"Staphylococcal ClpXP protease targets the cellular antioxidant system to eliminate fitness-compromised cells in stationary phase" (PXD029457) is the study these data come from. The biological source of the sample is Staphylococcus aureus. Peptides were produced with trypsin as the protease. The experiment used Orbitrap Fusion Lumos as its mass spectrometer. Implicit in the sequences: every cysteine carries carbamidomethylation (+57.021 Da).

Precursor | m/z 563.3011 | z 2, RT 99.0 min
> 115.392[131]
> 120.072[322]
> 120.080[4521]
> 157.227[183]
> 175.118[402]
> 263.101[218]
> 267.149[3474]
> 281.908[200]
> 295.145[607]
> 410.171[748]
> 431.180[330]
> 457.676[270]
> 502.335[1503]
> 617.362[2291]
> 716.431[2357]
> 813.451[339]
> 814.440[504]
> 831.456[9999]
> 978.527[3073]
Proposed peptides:
  FFDVDTIIR, secure
Precursor error: +0.9 ppm; Intensity explained: 95%; Bonds covered: 6 of 8; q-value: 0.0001; Measured neutral mass: 1124.588 Da; Specificity: one end was not made by the enzyme; Order not shown by the fragments: T6-I8
Annotated peaks:
y1	175.12
y4	502.34
y5	617.36
y6	716.43
y7	831.46
y8	978.53
b2	295.15
b3	410.17
y7-H2O	813.45
a2	267.15
internal-FD	263.10
internal-DVDT	431.18
F immonium	120.08